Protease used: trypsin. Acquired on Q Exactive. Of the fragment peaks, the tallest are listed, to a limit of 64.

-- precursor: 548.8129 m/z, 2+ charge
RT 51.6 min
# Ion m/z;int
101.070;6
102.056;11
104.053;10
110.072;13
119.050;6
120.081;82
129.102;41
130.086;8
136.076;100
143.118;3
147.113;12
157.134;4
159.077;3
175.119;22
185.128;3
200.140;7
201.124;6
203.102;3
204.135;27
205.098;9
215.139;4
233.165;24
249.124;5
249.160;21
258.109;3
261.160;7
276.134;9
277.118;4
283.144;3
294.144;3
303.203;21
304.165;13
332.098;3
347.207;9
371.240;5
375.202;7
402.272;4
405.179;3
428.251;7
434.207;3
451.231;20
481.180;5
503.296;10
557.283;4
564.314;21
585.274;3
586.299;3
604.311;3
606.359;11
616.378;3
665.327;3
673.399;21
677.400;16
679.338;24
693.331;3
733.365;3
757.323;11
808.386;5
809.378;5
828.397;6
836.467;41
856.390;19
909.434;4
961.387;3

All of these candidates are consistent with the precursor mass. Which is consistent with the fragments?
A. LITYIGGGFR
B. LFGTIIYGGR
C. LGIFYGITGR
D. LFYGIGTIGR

Option D: LFYGIGTIGR. b and y ions that find a matching peak: 1 for A, 3 for B, 2 for C and 6 for D.

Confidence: 0.98
Annotated peaks:
* 175.12 = y1
* 503.30 = y5
* 616.38 = y6
* 673.40 = y7
* 836.47 = y8
* 261.16 = b2
* 233.17 = a2
* 120.08 = imm F
* 136.08 = imm Y
Apparently also in the isolation window: YLNGHGDVIAGFVVGK (3+, m/z 549.30): y1 147.11, y2 204.14, y3 303.20, y4 402.27, b5 585.27, y6 606.36, y7 677.40, b7 757.32, b8 856.39